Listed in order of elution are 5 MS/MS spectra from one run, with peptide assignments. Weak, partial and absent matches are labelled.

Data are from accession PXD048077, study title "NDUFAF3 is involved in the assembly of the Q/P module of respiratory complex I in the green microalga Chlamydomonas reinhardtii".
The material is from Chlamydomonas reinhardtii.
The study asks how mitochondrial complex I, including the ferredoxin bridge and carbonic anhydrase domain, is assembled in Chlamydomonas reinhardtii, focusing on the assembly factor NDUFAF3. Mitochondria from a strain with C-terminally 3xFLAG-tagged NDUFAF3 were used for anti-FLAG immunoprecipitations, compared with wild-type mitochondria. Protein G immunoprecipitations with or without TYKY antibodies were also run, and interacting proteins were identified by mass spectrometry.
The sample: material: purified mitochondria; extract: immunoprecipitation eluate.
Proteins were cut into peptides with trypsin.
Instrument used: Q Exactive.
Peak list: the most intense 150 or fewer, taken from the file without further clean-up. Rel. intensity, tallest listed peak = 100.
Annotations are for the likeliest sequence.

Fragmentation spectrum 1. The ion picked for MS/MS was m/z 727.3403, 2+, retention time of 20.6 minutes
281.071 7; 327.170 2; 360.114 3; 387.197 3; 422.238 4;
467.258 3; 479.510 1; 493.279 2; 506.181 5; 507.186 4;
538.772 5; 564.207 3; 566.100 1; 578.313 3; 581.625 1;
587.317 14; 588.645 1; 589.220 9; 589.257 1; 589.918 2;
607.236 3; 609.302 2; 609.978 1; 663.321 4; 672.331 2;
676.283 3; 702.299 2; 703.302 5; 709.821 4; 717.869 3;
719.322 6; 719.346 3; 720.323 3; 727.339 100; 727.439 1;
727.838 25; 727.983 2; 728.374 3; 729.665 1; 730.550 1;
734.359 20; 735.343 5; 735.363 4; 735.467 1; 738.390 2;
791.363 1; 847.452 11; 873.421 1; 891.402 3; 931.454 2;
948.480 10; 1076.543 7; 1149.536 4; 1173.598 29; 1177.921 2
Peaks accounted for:
663.321,y5
734.359,y6
847.452,y7
948.480,y8
1076.543,y9
538.772,y9^2
1173.598,y10
587.317,y10^2
281.071,b2
506.181,b4
607.236,b5
791.363,b7
387.197,y3-NH3
931.454,y8-NH3
360.114,b3-H2O
589.220,b5-H2O
702.299,b6-H2O
727.339,precursor^2
727.838,precursor^2 isotope
735.363,y6 isotope
Leading candidate: C[+39.9949]HPQTIAVC[+57.0215]QTR
Conf.: 0.75
Not ruled out: another sequence or form (0.25)

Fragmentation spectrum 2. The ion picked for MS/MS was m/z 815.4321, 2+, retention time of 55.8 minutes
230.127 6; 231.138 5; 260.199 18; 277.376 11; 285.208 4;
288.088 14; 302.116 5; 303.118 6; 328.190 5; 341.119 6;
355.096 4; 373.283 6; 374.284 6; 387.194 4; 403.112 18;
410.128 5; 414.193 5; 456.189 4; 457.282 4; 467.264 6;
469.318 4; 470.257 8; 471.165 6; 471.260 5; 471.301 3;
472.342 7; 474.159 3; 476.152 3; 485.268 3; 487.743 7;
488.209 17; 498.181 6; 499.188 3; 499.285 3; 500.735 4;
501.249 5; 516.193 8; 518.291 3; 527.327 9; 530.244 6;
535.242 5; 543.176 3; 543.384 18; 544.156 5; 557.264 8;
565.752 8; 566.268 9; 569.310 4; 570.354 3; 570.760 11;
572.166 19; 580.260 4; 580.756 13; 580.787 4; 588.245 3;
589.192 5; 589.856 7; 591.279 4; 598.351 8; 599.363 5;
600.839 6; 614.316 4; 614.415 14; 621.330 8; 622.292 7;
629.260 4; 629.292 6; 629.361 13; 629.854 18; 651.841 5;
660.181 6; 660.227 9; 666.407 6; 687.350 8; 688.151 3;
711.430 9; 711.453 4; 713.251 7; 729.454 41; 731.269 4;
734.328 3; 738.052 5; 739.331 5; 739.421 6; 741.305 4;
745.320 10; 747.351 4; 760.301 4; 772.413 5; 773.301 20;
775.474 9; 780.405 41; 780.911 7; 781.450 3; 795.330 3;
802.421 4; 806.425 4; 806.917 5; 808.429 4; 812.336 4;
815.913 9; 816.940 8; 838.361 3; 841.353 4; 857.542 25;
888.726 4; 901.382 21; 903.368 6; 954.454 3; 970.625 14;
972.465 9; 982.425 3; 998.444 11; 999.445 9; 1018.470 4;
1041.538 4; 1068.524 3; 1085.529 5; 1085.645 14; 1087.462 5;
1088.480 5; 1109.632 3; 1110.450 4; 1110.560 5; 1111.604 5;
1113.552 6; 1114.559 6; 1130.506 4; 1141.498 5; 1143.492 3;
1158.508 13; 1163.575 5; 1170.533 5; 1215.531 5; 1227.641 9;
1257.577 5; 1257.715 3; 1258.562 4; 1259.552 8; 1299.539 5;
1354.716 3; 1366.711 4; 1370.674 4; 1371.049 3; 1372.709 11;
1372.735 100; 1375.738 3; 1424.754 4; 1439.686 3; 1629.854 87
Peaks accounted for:
260.199,y2
373.283,y3
472.342,y4
543.384,y5
614.415,y6
729.454,y7
857.542,y8
970.625,y9
1085.645,y10
600.839,y11^2
1257.715,y12
629.361,y12^2
1372.735,y13
660.227,b6
773.301,b7
1087.462,b10
1158.508,b11
1257.577,b12
629.292,b12^2
1370.674,b13
711.430,y7-H2O
1354.716,y13-H2O
535.242,b10-H2O^2
1141.498,b11-NH3
570.760,b11-H2O^2
230.127,a2
745.320,a7
1130.506,a11
806.425,precursor-H2O^2
806.917,precursor-NH3^2
1629.854,precursor
403.112,int. N[+0.9840]GDD
474.159,int. WN[+0.9840]GD
Leading candidate: AWN[+0.9840]GDDIKDAAVLIK
Conf.: 0.98
Calculated monoisotopic mass: 1628.8410 Da
Bond coverage: 12 of 14
Protein's organism: Chlamydomonas reinhardtii
Stretches of unproven order: A1-W2, I14-K15

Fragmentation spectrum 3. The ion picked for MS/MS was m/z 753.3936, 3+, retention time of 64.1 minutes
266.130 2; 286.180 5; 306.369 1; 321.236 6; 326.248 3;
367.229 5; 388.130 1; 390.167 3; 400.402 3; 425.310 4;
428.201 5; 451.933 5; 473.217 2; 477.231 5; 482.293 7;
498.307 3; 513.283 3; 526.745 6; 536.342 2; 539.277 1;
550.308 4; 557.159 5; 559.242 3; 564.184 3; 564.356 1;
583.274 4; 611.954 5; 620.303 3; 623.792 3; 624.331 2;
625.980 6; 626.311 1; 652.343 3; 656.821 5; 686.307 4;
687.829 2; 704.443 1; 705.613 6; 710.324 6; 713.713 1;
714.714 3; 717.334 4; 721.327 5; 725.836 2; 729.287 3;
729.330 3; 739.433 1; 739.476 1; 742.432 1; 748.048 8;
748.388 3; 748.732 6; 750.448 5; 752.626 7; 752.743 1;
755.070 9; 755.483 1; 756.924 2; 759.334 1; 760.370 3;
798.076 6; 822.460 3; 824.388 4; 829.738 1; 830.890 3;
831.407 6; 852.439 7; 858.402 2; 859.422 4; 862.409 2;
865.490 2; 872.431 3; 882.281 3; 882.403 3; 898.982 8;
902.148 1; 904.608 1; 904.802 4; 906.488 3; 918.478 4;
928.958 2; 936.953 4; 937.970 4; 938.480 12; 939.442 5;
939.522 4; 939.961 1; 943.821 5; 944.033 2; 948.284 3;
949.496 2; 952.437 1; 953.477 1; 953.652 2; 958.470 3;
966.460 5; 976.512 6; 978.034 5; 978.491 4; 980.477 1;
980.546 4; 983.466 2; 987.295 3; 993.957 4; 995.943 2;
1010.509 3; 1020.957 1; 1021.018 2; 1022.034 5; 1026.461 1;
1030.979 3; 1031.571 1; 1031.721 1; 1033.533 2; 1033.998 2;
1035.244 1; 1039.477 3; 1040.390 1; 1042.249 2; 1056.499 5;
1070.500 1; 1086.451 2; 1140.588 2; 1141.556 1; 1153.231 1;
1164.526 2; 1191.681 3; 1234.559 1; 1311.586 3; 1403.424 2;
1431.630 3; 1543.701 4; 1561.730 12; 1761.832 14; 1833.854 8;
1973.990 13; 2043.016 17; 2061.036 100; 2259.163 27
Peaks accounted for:
559.242,y4
428.201,y8^2
952.437,y9
1164.526,y11
687.829,y13^2
966.460,y19^2
326.248,b3
425.310,b4
980.546,b10
865.490,b9-H2O
Leading candidate: LLVVWGASGPLPDPPAGASHC[+57.0215]R at M+1
Conf.: 0.30
Not ruled out: another sequence or form (0.70)

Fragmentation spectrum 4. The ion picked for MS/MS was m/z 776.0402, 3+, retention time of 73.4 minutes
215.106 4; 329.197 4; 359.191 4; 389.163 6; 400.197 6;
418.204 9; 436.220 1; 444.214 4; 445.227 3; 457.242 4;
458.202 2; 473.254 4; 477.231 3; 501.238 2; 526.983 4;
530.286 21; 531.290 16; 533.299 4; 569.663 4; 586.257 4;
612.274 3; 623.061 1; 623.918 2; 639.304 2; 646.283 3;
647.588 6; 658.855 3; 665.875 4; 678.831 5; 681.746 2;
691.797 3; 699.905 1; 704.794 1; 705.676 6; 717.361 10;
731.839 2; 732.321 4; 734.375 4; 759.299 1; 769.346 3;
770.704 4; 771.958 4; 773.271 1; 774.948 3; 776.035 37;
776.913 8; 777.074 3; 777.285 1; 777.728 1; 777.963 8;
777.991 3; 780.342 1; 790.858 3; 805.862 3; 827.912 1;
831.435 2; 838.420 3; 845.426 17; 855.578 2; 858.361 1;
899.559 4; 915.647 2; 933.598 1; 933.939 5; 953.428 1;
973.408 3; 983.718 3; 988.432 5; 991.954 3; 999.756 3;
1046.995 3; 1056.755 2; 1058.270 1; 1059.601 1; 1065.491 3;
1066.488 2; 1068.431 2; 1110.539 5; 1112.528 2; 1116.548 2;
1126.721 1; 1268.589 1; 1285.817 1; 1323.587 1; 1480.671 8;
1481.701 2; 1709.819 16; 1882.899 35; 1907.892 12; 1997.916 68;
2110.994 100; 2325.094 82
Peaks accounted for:
418.204,y4
717.361,y6
359.191,y6^2
845.426,y8
1116.548,y11
734.375,y14^2
1882.899,y18
1997.916,y19
2110.994,y20
215.106,b2
858.361,b8
1480.671,b14
769.346,b15^2
1907.892,b18
400.197,y4-H2O
1046.995,y20-H2O^2
953.428,b9-H2O
731.839,b14-H2O^2
2325.094,precursor
Leading candidate: DVLDGDGWLHTGDVGAWLEGGR at M+1
Conf.: 0.85
Not ruled out: another sequence or form (0.15)
Calculated monoisotopic mass: 2324.0822 Da
Bond coverage: 9 of 21
Stretches of unproven order: D1-V2, G5-W8, L9-T11, G12-V14, W17-L18, E19-R22

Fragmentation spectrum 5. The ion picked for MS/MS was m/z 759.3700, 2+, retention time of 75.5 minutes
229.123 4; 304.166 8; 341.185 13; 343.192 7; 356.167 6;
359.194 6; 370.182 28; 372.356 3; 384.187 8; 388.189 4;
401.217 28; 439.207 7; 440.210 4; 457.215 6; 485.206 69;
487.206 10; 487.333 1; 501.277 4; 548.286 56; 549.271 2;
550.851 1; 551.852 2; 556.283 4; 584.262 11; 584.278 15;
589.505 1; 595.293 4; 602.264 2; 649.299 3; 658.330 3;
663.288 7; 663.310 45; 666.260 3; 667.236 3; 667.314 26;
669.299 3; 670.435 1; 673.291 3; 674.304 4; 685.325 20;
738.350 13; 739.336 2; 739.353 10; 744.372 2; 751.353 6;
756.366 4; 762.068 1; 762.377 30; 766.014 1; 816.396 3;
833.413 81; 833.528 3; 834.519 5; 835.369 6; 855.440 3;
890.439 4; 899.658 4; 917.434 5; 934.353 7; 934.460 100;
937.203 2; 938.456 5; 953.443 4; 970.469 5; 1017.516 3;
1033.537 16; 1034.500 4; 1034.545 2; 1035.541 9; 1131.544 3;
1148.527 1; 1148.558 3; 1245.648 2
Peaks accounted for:
304.166,y2
401.217,y3
548.286,y4
663.310,y5
762.377,y6
833.413,y7
934.460,y8
1033.537,y9
1148.558,y10
370.182,b3
485.206,b4
584.278,b5
685.325,b6
756.366,b7
855.440,b8
970.469,b9
384.187,y3-NH3
744.372,y6-H2O
816.396,y7-NH3
917.434,y8-NH3
1131.544,y10-NH3
667.314,b6-H2O
738.350,b7-H2O
457.215,a4
556.283,a5
739.353,b7-H2O isotope
1034.545,y9 isotope
Leading candidate: C[+39.9949]LLDVTAVDFPER
Conf.: 0.70
Not ruled out: another sequence or form (0.30)